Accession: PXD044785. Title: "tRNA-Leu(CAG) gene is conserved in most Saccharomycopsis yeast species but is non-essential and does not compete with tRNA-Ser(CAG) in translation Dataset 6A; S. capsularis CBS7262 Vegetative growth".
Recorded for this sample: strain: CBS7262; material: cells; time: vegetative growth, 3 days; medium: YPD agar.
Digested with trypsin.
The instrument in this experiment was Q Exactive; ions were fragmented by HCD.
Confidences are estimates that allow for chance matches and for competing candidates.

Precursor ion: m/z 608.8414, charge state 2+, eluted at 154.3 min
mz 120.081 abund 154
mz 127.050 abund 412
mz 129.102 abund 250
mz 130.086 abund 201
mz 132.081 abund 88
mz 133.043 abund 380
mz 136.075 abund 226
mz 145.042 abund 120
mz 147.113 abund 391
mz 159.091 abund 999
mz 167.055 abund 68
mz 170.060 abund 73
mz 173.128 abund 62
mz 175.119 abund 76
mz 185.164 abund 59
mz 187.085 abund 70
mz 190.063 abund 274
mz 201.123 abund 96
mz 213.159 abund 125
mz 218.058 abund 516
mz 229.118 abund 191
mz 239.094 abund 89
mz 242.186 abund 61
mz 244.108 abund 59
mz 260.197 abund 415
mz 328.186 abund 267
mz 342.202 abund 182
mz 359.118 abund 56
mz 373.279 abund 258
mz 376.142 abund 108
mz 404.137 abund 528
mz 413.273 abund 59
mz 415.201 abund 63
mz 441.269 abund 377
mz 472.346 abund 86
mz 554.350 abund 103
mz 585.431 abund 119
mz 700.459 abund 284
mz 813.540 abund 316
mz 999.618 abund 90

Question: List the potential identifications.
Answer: C(cam)GWLDLVILK
ID confidence: 99%
Other possibilities: n/a

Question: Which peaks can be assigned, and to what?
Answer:
147.113 y1
260.197 y2
373.279 y3
472.346 y4
585.431 y5
700.459 y6
813.540 y7
999.618 y8
218.058 b2
404.137 b3
129.102 y1-18
130.086 y1-17
242.186 y2-18
133.043 a1
190.063 a2
376.142 a3
185.164 int LV-28
201.123 int LD-28
213.159 int LV
229.118 int LD
244.108 int GW
328.186 int DLV
342.202 int LDL
441.269 int LDLV
159.091 Imm-W

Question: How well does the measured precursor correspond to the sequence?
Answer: Error in ppm: -0.3 (calculated m/z 608.8416).

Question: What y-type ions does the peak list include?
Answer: y1, y2, y3, y4, y5, y6, y7 and y8.

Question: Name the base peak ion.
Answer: That peak, m/z 159.091, is Imm-W: the immonium ion of tryptophan.